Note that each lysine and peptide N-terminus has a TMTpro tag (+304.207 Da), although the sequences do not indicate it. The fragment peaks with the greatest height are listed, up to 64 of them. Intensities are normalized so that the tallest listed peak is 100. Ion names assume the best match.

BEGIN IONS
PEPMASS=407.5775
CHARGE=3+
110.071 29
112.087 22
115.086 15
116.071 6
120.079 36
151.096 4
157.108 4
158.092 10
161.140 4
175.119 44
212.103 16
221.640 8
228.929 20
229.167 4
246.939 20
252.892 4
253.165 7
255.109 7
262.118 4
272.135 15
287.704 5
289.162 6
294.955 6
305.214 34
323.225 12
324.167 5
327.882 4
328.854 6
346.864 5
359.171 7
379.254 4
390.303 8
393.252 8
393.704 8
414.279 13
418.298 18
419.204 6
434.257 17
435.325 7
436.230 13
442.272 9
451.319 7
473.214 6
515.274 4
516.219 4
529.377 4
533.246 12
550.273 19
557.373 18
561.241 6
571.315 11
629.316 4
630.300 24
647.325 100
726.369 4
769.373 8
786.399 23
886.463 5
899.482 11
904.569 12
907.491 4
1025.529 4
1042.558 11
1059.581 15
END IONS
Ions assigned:
mz,ion
175.12,y1+ +R
289.16,y2+ +N
436.23,y3+ +F
550.27,y4+ +N
647.33,y5+ +P
324.17,y5++
418.30,b1+ +L
287.70,b2++ +R
393.25,b4++ +PN
157.11,y1-H2O+
158.09,y1-NH3+
272.14,y2-NH3+
419.20,y3-NH3+
533.25,y4-NH3+
630.30,y5-NH3+
786.40,y6-NH3+
393.70,y6-NH3++
557.37,b2-NH3+
390.30,a1+
212.10,int PN
262.12,int NF
359.17,int PNF
473.21,int PNFN
515.27,int RPNF
112.09,immonium R-NH3
120.08,immonium F
305.21,intact tag
Suggested sequence: LRPNFNR [very strong, 99%]
Elemental formula: C48[13C]7H90N16[15N]2O13
Precursor mass error: -0.3 ppm
Intensity explained: 60%
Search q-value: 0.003
Protein: Myozenin-3 (Myoz3, Q8R4E4)
Species: Mus musculus

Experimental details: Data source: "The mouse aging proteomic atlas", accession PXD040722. Source organism: Mus musculus. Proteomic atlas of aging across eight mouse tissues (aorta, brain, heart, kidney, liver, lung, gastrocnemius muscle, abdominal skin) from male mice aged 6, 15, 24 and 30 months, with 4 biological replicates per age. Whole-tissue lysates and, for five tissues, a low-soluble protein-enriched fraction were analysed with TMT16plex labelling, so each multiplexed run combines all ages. The sample: strain: C57BL/6J; genotype: wild type; mixed in run: ages 6, 15, 24 and 30 months. Proteins were proteolysed with trypsin. Mass spectrometer used: Orbitrap Fusion Lumos.